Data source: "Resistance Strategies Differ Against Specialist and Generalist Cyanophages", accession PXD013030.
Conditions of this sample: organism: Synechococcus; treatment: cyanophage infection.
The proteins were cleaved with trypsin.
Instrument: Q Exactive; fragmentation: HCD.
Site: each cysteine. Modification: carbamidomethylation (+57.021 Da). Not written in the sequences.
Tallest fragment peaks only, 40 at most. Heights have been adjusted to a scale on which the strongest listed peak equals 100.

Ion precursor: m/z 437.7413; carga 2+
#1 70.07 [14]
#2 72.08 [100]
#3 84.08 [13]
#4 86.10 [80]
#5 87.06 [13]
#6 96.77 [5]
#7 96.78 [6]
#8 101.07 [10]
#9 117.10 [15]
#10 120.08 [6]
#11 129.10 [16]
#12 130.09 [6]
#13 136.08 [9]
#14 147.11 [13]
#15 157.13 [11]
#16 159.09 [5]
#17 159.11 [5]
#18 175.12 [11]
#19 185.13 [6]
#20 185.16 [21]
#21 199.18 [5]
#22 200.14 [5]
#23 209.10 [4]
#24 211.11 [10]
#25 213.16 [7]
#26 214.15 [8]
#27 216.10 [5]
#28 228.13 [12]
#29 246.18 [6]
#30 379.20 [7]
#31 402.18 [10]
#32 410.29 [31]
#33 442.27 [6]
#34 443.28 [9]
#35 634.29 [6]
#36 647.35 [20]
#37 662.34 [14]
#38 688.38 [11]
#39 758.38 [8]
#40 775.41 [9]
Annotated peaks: 72.08 is imm(V); 84.08 is imm(K-NH3); 87.06 is imm(N); 101.07 is imm(Q); 129.10 is y1-H2O; 130.09 is y1-NH3; 147.11 is y1; 159.09 is imm(W); 200.14 is a2; 211.11 is b2-NH3; 228.13 is b2; 246.18 is y2; 379.20 is y6-H2O 2+; 402.18 is int TNW; 647.35 is y5; 758.38 is y6-NH3; 775.41 is y6
Best match: VQTNWVK
Conf.: good
Formula: C40H63N11O11
Mass error: -3.2 ppm
Explained intensity: 47%
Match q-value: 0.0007
Measured neutral mass: 873.468 Da
Residues the ladder does not order: T3-W5